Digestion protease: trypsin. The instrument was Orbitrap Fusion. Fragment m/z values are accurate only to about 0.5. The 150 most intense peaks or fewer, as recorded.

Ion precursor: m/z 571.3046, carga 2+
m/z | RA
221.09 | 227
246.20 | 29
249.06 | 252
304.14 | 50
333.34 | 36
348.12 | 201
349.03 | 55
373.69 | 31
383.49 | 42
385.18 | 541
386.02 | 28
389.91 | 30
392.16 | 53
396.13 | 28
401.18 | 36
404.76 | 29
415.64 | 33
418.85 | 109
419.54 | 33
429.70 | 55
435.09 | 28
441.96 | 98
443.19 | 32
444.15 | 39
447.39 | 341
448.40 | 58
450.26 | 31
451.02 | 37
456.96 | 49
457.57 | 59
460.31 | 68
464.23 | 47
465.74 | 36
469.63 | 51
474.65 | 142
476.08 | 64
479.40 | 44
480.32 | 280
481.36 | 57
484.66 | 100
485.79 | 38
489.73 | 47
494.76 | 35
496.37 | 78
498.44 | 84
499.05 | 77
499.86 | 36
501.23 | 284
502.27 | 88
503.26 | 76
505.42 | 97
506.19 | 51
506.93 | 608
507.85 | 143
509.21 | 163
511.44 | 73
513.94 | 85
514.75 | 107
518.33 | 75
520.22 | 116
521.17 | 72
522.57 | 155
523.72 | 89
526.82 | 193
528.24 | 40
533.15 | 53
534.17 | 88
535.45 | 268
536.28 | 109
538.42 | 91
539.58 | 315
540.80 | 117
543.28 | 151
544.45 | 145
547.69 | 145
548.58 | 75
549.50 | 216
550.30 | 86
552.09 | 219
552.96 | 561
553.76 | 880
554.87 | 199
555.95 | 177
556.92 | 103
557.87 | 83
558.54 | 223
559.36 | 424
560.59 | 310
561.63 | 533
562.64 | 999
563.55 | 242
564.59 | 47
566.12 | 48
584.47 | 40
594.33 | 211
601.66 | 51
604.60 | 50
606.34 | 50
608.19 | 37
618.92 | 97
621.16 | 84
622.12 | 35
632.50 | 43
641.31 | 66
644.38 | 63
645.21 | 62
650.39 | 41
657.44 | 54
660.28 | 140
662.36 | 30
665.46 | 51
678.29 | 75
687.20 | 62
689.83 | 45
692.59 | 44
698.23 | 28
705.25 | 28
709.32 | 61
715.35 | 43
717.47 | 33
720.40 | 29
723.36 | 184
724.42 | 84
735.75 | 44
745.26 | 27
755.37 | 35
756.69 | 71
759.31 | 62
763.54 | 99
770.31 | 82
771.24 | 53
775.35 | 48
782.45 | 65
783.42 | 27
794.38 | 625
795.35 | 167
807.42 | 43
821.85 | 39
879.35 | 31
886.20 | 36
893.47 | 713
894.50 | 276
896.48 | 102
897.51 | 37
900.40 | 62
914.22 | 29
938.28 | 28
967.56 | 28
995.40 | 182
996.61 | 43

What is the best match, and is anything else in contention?
1. TFVAENPHVK	99%

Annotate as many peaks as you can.
562.64,prec-H2O++
893.47,y8+
794.38,y7+
447.39,y8++
480.32,y4+
894.50,y8+ 13C
249.06,b2+
221.09,a2+
594.33,y5+
348.12,b3+
723.36,y6+
995.40,b9+
795.35,y7+ 13C
896.48,b8+
724.42,y6+ 13C
759.31,b7+
481.36,y4+ 13C
897.51,b8+ 13C
401.18,b4-H2O+
879.35,b8-NH3+
662.36,b6+
246.20,y2+

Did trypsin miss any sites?
No missed sites.

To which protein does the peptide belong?
HMG box domain-containing protein (KP509_07G004800, A0A8T2UE09), residues 91 to 100.

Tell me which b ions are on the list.
b2, b3, b6, b7, b8 and b9.

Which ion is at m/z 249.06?
Peak m/z 249.06 -> b2+: the first 2 residues (TF), charge 1+.